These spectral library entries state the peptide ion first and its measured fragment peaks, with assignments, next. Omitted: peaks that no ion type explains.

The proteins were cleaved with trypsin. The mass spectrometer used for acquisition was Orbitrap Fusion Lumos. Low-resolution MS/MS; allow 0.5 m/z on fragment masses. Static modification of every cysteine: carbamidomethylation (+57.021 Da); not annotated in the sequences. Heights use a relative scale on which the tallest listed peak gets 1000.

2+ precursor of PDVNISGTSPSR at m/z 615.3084
175.17 142 = y1; 185.22 185 = a2; 213.12 629 = b2; 284.22 62 = a3; 312.11 250 = b3;
342.22 100 = y3-NH3; 359.30 103 = y3; 398.21 159 = a4; 409.29 94 = b4-NH3; 426.22 405 = b4;
511.28 118 = a5; 522.35 58 = b5-NH3; 539.31 92 = b5; 547.42 62 = y5; 604.36 285 = y6;
606.36 99 = parent-H2O++; 691.37 1000 = y7; 692.26 107 = y7 isotope; 804.47 293 = y8; 805.38 63 = y8 isotope;
918.56 553 = y9; 919.45 58 = y9 isotope; 1017.53 212 = y10; 1132.48 116 = y11
Estimated probability: 99%